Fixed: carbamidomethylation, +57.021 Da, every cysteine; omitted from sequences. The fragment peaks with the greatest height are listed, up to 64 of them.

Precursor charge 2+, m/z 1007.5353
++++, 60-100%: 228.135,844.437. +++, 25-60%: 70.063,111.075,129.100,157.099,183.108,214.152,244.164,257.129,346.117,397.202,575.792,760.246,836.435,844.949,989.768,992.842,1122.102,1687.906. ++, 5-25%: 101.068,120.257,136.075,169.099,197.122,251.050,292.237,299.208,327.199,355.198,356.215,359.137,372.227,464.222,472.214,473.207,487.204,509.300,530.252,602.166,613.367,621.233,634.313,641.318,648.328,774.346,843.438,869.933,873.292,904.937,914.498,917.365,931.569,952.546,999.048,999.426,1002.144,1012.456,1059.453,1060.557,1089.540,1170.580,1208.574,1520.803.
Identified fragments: 244.16 (y2), 372.23 (y3), 648.33 (y5), 844.44 (y14(2+)), 157.10 (b2), 228.14 (b3), 327.20 (b4), 355.20 (y3-NH3), 129.10 (a2), 299.21 (a4), 70.06 (imm. P)
What it could be:
  GVAVPALDKDTLWEFQPK, 90%
Mods: none | Monoisotopic mass: 2013.0571 Da | Precursor error: -0.5 ppm | Intensity explained: 26% | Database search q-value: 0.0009 | From protein: V-type proton ATPase catalytic subunit A (L484_003800, W9S238) | Residues whose order the peaks leave open: G1-V2, P5-W13, E14-F15, P17-K18

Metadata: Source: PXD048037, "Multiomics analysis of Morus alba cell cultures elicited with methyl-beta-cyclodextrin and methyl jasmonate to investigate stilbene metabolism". The sample was prepared from Morus alba. Cleaved with trypsin. Precursors were fragmented using CID; instrument: 6550 iFunnel Q-TOF LC/MS.